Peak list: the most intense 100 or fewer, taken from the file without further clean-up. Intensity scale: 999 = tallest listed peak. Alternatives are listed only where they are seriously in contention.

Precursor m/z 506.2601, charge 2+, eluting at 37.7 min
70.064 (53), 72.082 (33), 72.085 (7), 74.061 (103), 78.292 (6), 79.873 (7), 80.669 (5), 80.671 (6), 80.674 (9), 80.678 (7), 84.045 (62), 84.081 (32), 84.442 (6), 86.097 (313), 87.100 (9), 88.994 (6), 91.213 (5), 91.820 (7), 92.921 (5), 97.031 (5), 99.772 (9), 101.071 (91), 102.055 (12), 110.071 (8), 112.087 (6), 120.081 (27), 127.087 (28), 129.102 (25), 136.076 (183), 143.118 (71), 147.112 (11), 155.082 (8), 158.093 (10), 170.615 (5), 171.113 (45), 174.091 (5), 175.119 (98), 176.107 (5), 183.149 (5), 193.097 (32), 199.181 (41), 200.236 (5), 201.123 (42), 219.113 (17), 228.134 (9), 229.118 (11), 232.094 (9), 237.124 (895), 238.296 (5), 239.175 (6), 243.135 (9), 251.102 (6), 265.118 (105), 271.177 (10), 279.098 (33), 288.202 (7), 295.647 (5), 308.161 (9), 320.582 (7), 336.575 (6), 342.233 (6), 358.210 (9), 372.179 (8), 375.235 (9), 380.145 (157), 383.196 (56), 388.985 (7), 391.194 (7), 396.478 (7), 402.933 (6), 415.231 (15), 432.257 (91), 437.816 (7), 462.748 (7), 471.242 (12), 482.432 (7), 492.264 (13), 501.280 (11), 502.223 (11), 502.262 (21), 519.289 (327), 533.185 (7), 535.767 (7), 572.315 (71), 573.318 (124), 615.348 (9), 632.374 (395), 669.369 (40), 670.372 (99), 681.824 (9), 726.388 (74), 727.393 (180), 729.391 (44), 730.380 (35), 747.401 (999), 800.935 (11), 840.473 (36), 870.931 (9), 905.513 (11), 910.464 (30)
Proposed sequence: TYDLSGSIR
Match confidence: near certain
Lower-ranked matches: -
Precursor error: +2.3 ppm
Bonds covered: 8 of 8
Protein match: 40S ribosomal protein S21 (G4VQS2)
Organism: Schistosoma mansoni
Neutral mass: 1010.506 Da
Assigned peaks:
175.119 y1
288.202 y2
375.235 y3
432.257 y4
519.289 y5
632.374 y6
747.401 y7
910.464 y8
265.118 b2
380.145 b3
158.093 y1-NH3
271.177 y2-NH3
358.210 y3-NH3
415.231 y4-NH3
501.280 y5-H2O
502.262 y5-NH3
615.348 y6-NH3
729.391 y7-H2O
730.380 y7-NH3
74.061 a1
237.124 a2
201.123 internal LS
229.118 internal DL
232.094 internal SGS
251.102 internal YD-CO
279.098 internal YD
86.097 Imm-L/I
112.087 Imm-R-NH3
136.076 Imm-Y
87.100 Imm-L/I isotope

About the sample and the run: Sample source (organism): Schistosoma mansoni. Experimental condition: material: esophageal fragment; time: adult, 45 days after mouse infection. Digestion enzyme: trypsin.